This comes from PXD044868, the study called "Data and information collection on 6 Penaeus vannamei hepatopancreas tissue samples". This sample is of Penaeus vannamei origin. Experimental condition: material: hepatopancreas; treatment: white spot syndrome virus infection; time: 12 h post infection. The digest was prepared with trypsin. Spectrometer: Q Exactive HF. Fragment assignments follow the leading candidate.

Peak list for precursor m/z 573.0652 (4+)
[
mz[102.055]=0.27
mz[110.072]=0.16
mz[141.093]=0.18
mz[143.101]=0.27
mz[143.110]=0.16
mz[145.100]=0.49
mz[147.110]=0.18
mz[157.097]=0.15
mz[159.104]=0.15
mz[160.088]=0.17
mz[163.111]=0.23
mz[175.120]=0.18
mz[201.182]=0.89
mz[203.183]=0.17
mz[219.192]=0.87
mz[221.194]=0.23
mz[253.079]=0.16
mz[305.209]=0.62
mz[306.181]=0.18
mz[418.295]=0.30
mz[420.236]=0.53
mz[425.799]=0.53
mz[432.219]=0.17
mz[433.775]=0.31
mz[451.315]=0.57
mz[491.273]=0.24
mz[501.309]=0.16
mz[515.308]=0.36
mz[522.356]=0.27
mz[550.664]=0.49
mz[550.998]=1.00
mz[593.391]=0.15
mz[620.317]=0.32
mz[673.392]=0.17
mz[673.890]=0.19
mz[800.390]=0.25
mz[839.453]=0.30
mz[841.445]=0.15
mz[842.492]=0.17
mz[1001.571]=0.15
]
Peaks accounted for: 451.315 = y1, 522.356 = y2, 593.391 = y3, 420.236 = b1, 491.273 = b2, 620.317 = b3, 102.055 = imm. E, 305.209 = intact tag
Top hit: (+304.21)-DAEEQEK(+304.21)EEAAK(+304.21)
Assignment confidence: 99%
Mods: an iTRAQ 8-plex tag on the N-terminus, an iTRAQ 8-plex tag on K7 and an iTRAQ 8-plex tag on K12 | Calculated mass: 2288.2264 Da | Precursor error: +2.3 ppm | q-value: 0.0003 | Precursor neutral mass: 2288.232 Da